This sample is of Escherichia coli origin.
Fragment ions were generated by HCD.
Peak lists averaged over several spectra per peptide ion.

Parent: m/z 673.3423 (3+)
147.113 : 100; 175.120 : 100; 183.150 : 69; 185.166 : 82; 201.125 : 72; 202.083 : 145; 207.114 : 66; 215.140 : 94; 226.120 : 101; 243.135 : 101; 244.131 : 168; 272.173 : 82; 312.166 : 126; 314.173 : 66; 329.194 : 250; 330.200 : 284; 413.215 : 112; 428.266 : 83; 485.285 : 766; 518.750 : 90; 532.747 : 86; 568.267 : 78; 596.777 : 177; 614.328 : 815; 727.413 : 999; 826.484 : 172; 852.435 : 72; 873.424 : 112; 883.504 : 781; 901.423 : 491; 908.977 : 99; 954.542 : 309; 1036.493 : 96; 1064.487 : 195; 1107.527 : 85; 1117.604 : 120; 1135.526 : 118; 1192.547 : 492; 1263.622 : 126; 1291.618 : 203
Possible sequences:
1) SNLDRSPMYAGVIEGVGPR [firm, 99%]
Chemical formula: C86H140N26O28S; Matched intensity: 86%; Source protein: tRNA uridine 5-carboxymethylaminomethyl modification enzyme MnmG (mnmG, P0A6U3)
Fragment assignments: 727.413: y7+, 614.328: y6+, 883.504: y9+, 485.285: y5+, 1192.547: b11+, 901.423: b8+, 954.542: y10+, 329.194: y3+, 1291.618: b12+, 1064.487: b9+, 596.777: b11++, 826.484: y8+, 202.083: b2+, 312.166: y3-NH3+, 1263.622: a12+, 1117.604: y11+, 1135.526: b10+, 873.424: a8+, 243.135: int(IE), 175.120: y1+, 908.977: y17++, 1036.493: a9+, 215.140: int(IE-CO), 532.747: b9++, 1107.527: a10+, 428.266: y4+, 272.173: y2+, 568.267: b10++, 852.435: y16++